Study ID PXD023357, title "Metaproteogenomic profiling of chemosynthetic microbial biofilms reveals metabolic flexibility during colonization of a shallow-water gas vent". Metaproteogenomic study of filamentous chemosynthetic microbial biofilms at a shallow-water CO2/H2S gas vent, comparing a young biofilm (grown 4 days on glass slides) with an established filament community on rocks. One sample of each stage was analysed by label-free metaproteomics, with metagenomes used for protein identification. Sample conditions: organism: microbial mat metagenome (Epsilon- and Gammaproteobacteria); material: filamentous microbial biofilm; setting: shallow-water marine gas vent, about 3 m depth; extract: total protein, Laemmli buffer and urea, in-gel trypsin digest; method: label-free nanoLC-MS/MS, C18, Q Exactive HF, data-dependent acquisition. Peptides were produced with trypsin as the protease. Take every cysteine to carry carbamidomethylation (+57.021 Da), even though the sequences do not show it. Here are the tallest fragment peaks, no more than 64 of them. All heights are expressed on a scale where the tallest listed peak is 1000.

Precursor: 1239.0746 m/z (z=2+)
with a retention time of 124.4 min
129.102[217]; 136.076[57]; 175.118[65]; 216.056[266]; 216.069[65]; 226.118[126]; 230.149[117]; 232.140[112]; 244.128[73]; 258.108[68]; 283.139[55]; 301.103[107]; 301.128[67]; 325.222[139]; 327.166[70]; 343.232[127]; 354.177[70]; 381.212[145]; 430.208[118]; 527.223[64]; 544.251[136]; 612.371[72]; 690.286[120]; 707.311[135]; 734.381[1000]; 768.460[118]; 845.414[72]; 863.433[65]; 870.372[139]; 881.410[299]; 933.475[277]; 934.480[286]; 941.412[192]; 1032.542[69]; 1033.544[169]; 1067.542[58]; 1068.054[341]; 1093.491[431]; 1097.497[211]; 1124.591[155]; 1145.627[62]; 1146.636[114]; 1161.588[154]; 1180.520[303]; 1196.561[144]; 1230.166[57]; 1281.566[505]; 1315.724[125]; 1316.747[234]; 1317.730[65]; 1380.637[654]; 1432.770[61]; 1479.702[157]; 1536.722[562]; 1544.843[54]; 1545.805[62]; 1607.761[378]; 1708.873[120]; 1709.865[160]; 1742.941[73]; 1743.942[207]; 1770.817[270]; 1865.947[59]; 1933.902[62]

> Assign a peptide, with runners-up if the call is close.
DKWNYYAGVVTSPDASNFTEGR
P(correct): 99%

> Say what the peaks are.
175.118 y1+ | 232.140 y2+ | 881.410 y8+ | 1093.491 y10+ | 1180.520 y11+ | 1281.566 y12+ | 1380.637 y13+ | 1479.702 y14+ | 1536.722 y15+ | 1607.761 y16+ | 1770.817 y17+ | 1933.902 y18+ | 244.128 b2+ | 430.208 b3+ | 544.251 b4+ | 707.311 b5+ | 870.372 b6+ | 941.412 b7+ | 1097.497 b9+ | 1196.561 b10+ | 226.118 b2-H2O+ | 527.223 b4-NH3+ | 690.286 b5-NH3+ | 301.128 int. WN | 136.076 immonium Y

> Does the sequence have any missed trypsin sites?
1 skipped, after K2.

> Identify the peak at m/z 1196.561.
The m/z 1196.561 peak is b10+, meaning the first 10 residues (DKWNYYAGVV), charge 1+.

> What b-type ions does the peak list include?
b2, b3, b4, b5, b6, b7, b9 and b10.

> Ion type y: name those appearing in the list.
y1, y2, y8, y10, y11, y12, y13, y14, y15, y16, y17 and y18.